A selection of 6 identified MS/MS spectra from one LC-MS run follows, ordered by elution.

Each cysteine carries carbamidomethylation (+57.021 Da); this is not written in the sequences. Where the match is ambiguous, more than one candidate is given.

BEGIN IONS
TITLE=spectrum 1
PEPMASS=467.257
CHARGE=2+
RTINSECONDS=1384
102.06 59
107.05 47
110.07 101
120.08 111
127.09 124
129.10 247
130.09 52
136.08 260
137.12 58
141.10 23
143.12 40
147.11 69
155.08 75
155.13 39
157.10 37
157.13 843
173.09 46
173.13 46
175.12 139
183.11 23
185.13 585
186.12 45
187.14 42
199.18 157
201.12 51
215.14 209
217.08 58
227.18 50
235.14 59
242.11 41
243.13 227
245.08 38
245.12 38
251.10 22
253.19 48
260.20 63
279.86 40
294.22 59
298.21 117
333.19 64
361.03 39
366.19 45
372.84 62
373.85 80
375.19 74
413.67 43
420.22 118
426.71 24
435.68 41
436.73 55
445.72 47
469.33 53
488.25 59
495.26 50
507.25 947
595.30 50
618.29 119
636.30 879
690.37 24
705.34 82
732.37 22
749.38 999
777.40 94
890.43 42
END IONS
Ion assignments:
| m/z | ion |
|---|---|
| 157.13 | a2 |
| 175.12 | y1 |
| 185.13 | b2 |
| 199.18 | internal LL-CO |
| 215.14 | internal LQ(+0.98)-CO |
| 217.08 | internal Q(+0.98)S |
| 227.18 | internal LL |
| 243.13 | internal LQ(+0.98) |
| 245.12 | y2-NH3 |
| 298.21 | b3 |
| 333.19 | y3 |
| 366.19 | y7-H2O²⁺ |
| 375.19 | y7²⁺ |
| 420.22 | y4 |
| 507.25 | y5 |
| 618.29 | y6-H2O |
| 636.30 | y6 |
| 749.38 | y7 |
Potential peptides:
1. ALLQ(+0.98)SSASR: 99%
Residues the ladder does not order: A1-L2, A7-S8

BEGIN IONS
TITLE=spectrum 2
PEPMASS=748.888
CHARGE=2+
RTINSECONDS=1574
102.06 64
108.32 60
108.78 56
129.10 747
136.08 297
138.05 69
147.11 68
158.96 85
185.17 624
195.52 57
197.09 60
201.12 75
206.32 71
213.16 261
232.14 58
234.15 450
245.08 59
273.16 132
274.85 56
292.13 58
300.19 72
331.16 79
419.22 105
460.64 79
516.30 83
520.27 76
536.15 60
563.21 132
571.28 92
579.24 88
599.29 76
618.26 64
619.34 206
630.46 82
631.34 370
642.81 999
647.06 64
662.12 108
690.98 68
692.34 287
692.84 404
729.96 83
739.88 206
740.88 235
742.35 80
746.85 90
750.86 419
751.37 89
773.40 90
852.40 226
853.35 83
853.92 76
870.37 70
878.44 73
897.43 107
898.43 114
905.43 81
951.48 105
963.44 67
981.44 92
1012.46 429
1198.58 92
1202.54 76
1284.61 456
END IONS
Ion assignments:
| m/z | ion |
|---|---|
| 129.10 | y1-H2O |
| 136.08 | Y immonium |
| 147.11 | y1 |
| 185.17 | a2 |
| 201.12 | internal VT |
| 213.16 | b2 |
| 234.15 | y2 |
| 273.16 | internal SGK |
| 300.19 | b3 |
| 331.16 | y3-NH3 |
| 419.22 | y4 |
| 520.27 | y5 |
| 599.29 | y11²⁺ |
| 619.34 | y6 |
| 642.81 | y12²⁺ |
| 692.34 | y13²⁺ |
| 692.84 | y13²⁺ isotope |
| 739.88 | precursor-H2O²⁺ |
| 897.43 | y8 |
| 898.43 | y8 isotope |
| 1012.46 | y9 |
| 1284.61 | y12 |
Potential peptides:
1. IVSGKDYN(+0.98)VTANSK: 99%
Residues the ladder does not order: G4-K5, Y7-N8, A11-N12

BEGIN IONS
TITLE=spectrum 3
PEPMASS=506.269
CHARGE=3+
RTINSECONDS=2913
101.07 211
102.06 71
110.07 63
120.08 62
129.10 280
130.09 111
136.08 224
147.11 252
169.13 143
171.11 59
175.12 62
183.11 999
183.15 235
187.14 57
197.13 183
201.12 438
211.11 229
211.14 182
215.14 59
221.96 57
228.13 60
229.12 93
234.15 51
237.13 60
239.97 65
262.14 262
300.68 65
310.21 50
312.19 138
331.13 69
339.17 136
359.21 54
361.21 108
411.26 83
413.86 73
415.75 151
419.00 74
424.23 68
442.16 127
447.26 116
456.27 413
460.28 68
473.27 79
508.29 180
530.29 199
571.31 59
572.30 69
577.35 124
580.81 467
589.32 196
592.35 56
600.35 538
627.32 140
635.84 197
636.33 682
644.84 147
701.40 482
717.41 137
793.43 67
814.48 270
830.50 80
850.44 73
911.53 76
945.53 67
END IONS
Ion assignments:
| m/z | ion |
|---|---|
| 101.07 | Q immonium |
| 102.06 | a1 |
| 129.10 | y1-H2O |
| 130.09 | y1-NH3 |
| 147.11 | y1 |
| 201.12 | a2 |
| 211.11 | b2-H2O |
| 228.13 | internal VQ |
| 229.12 | b2 |
| 262.14 | y2 |
| 331.13 | internal TND |
| 339.17 | b3-H2O |
| 359.21 | y6²⁺ |
| 361.21 | y3 |
| 415.75 | y7²⁺ |
| 460.28 | y4 |
| 473.27 | y8²⁺ |
| 530.29 | y9²⁺ |
| 571.31 | y5-H2O |
| 580.81 | y10²⁺ |
| 589.32 | y5 |
| 635.84 | y11-H2O²⁺ |
| 636.33 | y11-NH3²⁺ |
| 644.84 | y11²⁺ |
| 717.41 | y6 |
| 830.50 | y7 |
| 945.53 | y8 |
Potential peptides:
1. EVQTNDLKEVVN(+0.98)K: 99%
Residues the ladder does not order: E1-V2

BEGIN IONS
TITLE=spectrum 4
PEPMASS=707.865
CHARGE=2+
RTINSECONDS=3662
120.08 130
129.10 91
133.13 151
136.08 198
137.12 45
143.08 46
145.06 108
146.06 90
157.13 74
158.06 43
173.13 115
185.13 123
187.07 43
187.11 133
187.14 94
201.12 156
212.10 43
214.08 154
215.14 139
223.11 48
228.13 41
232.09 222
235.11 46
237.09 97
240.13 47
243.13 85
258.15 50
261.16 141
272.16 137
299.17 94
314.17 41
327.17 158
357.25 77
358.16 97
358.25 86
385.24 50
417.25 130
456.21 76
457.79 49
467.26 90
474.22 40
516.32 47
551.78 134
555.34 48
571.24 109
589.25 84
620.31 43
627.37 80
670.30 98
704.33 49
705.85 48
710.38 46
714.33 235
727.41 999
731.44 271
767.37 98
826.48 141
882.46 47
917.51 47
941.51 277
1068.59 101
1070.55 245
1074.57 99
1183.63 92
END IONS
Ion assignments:
| m/z | ion |
|---|---|
| 129.10 | y1-H2O |
| 145.06 | b2 |
| 173.13 | internal SL-CO |
| 201.12 | internal SL |
| 212.10 | internal PN |
| 214.08 | b3-H2O |
| 215.14 | internal LE-CO |
| 232.09 | b3 |
| 240.13 | internal GSL-H2O |
| 243.13 | internal LE |
| 258.15 | internal GSL |
| 261.16 | y2 |
| 327.17 | b4-H2O |
| 358.16 | internal LEN(+0.98) |
| 417.25 | y4 |
| 456.21 | b5-H2O |
| 467.26 | internal PNVGV |
| 474.22 | b5 |
| 516.32 | y5 |
| 571.24 | b6-H2O |
| 589.25 | b6 |
| 670.30 | b7-H2O |
| 710.38 | y7-NH3 |
| 727.41 | y7 |
| 826.48 | y8 |
| 941.51 | y9 |
| 1070.55 | y10 |
| 1183.63 | y11 |
Potential peptides:
1. SGSLEN(+0.98)VPNVGVNK: 99%
Residues the ladder does not order: S1-G2, P8-N9, G11-V12, N13-K14

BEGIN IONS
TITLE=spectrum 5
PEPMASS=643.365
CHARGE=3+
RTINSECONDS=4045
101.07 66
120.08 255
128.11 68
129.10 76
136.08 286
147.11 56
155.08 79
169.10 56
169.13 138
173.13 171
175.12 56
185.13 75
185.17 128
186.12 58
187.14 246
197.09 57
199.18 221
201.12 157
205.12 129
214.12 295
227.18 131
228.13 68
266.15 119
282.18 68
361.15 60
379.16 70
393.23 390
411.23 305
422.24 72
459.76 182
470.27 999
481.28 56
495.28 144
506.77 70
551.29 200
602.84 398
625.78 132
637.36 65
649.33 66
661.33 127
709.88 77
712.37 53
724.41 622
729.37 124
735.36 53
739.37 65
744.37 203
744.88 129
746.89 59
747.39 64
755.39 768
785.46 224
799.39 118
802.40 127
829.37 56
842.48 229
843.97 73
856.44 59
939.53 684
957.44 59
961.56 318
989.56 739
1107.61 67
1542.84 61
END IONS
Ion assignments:
| m/z | ion |
|---|---|
| 101.07 | Q immonium |
| 155.08 | internal PG |
| 169.10 | internal PA |
| 175.12 | y1 |
| 186.12 | y3-H2O²⁺ |
| 266.15 | internal APP |
| 393.23 | y7²⁺ |
| 411.23 | b8²⁺ |
| 459.76 | b9²⁺ |
| 470.27 | y9²⁺ |
| 495.28 | b10²⁺ |
| 551.29 | internal PGPGQ(+0.98)L |
| 602.84 | y12²⁺ |
| 637.36 | precursor-H2O³⁺ |
| 724.41 | b7 |
| 785.46 | y7 |
| 842.48 | y8 |
| 843.97 | y17²⁺ |
| 939.53 | y9 |
| 961.56 | a10 |
| 989.56 | b10 |
| 1107.61 | y11 |
Potential peptides:
1. LQSRPAAPPAPGPGQ(+0.98)LTLR: 90%
Residues the ladder does not order: L1-Q2, S3-A7, P13-L18

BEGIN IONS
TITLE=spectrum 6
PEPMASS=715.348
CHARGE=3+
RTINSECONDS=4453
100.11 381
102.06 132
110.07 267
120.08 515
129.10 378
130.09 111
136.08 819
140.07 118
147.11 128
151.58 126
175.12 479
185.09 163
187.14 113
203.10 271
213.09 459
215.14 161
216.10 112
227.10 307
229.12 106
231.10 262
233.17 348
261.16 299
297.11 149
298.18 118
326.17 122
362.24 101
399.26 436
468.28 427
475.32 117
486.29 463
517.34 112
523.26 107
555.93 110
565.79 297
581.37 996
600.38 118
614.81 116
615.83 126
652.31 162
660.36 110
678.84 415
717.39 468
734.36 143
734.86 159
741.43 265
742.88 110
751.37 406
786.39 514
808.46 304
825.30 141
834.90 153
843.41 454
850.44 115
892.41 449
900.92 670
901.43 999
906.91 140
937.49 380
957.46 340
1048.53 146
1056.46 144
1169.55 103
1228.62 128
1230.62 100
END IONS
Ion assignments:
| m/z | ion |
|---|---|
| 102.06 | a1 |
| 120.08 | F immonium |
| 129.10 | y1-H2O |
| 130.09 | y1-NH3 |
| 136.08 | Y immonium |
| 147.11 | y1 |
| 187.14 | internal TI-CO |
| 203.10 | a2 |
| 213.09 | b2-H2O |
| 215.14 | internal TI |
| 216.10 | internal SQ |
| 229.12 | internal ID |
| 231.10 | b2 |
| 326.17 | b3-H2O |
| 362.24 | y3 |
| 475.32 | y4 |
| 614.81 | y10²⁺ |
| 678.84 | y12²⁺ |
| 734.36 | y13-NH3²⁺ |
| 734.86 | y13-NH3²⁺ isotope |
| 742.88 | y13²⁺ |
| 786.39 | y14²⁺ |
| 808.46 | y7 |
| 834.90 | y15-NH3²⁺ |
| 843.41 | y15²⁺ |
| 892.41 | y16-NH3²⁺ |
| 900.92 | y16²⁺ |
| 901.43 | y16²⁺ isotope |
| 937.49 | y8 |
| 957.46 | y17²⁺ |
| 1048.53 | y9-NH3 |
| 1228.62 | y10 |
Potential peptides:
1. Q(+0.98)TIDNSQGAYQEAFDISKK: 99%
Residues the ladder does not order: Q1-T2, G8-A9, Y10-Q11, A13-D15, S17-K18

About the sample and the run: Sample: Homo sapiens. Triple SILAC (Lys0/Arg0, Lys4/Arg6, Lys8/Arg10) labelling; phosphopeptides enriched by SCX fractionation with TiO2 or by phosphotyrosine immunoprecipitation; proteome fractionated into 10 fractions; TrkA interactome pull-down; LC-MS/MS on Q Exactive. Conditions of this sample: strain: SH-SY5Y; material: cells; genotype: tetracycline-inducible TrkA expression, induced; treatment: NGF, unstimulated control (SILAC mix); method: Q Exactive, triple SILAC labelling; extract: TrkA interactome pull-down; silac time points: 0, 5, 10 min. The sample was digested using trypsin. Acquired with HCD fragmentation.